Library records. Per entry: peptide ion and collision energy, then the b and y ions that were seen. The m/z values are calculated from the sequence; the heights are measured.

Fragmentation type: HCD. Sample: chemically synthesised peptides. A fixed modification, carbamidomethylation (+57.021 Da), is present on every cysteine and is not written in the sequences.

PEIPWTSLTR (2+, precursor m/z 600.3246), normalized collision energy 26
175.119(1) <y1+>; 227.103(52) <b2+>;
276.167(1) <y2+>; 340.187(41) <b3+>;
430.735(11) <y7++>; 437.239(1) <b4+>;
476.283(1) <y4+>; 487.277(12) <y8++>;
577.330(3) <y5+>; 623.319(1) <b5+>;
763.410(4) <y6+>; 860.462(100) <y7+>;
973.547(12) <y8+>; 1102.589(3) <y9+>

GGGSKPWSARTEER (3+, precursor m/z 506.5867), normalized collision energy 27
115.050(3) <b2+>; 172.072(1) <b3+>;
175.119(7) <y1+>; 259.104(3) <b4+>;
304.162(15) <y2+>; 387.199(2) <b5+>;
424.715(2) <y7++>; 484.251(1) <b6+>;
492.754(2) <b10++>; 517.754(3) <y8++>;
534.252(2) <y4+>; 566.281(100) <y9++>;
607.799(19) <b12++>; 630.328(12) <y10++>;
670.331(1) <b7+>; 672.321(9) <b13++>;
673.844(6) <y11++>; 702.355(8) <y12++>;
828.400(4) <b9+>

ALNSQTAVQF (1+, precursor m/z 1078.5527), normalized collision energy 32
166.086(4) <y1+>; 185.128(61) <b2+>;
294.145(40) <y2+>; 299.171(100) <b3+>;
386.203(67) <b4+>; 393.213(13) <y3+>;
514.262(34) <b5+>; 615.310(55) <b6+>;
686.347(40) <b7+>; 785.415(14) <b8+>;
913.474(7) <b9+>

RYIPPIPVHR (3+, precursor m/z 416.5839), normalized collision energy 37
175.119(28) <y1+>; 217.132(1) <b3++>;
254.653(4) <y4++>; 265.658(3) <b4++>;
312.178(7) <y2+>; 320.172(6) <b2+>;
411.246(7) <y3+>; 433.256(100) <b3+>;
508.299(47) <y4+>; 530.309(2) <b4+>;
621.383(2) <y5+>; 627.361(1) <b5+>;
718.436(2) <y6+>; 740.445(2) <b6+>

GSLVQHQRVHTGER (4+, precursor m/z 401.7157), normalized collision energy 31
145.061(14) <b2+>; 175.119(15) <y1+>;
181.095(1) <y3++>; 231.619(2) <y4++>;
258.145(2) <b3+>; 300.148(3) <y5++>;
304.162(2) <y2+>; 328.177(1) <y8+++>;
349.683(1) <y6++>; 357.213(1) <b4+>;
361.183(13) <y3+>; 373.864(32) <y9+++>;
416.550(12) <y10+++>; 427.733(11) <y7++>;
434.234(1) <b12+++>; 449.573(74) <y11+++>;
453.749(1) <b8++>; 462.231(20) <y4+>;
477.248(2) <b13+++>; 487.267(34) <y12+++>;
491.762(39) <y8++>; 516.278(3) <y13+++>;
560.292(100) <y9++>; 571.812(1) <b10++>;
599.290(7) <y5+>; 622.336(1) <b11++>;
624.321(64) <y10++>; 673.855(17) <y11++>;
698.358(3) <y6+>

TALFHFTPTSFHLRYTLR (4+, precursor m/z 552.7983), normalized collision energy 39
173.092(32) <b2+>; 175.119(46) <y1+>;
286.176(3) <b3+>; 288.203(7) <y2+>;
320.191(2) <y7+++>; 398.224(25) <y9+++>;
411.253(4) <y6++>; 464.258(2) <y11+++>;
479.783(8) <y7++>; 552.314(15) <y4+>;
570.303(5) <b5+>; 592.650(16) <y14+++>;
596.833(29) <y9++>; 647.357(31) <y10++>;
695.883(100) <y11++>; 717.372(6) <b6+>;
746.407(60) <y12++>; 818.420(2) <b7+>;
819.941(80) <y13++>; 888.471(18) <y14++>;
962.005(5) <y15++>